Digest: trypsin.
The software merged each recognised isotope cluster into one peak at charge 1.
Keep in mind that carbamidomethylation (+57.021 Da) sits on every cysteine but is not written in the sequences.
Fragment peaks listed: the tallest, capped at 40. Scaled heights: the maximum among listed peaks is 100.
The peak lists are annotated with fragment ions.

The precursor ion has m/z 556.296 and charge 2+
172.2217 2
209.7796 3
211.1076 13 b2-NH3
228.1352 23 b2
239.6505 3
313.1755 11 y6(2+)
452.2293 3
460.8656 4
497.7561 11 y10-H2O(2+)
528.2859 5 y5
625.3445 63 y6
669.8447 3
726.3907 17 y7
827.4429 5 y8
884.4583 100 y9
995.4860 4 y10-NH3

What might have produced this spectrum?
VQGTTPPGAQR
Conf.: firm, 99%

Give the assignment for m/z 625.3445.
You are looking at y6 at m/z 625.3445, which corresponds to the last 6 residues (PPGAQR), charge 1+.

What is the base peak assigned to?
The peak at m/z 884.4583 is the ion y9, which here means the last 9 residues (GTTPPGAQR), charge 1+.

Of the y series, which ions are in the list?
y5, y6, y7, y8 and y9.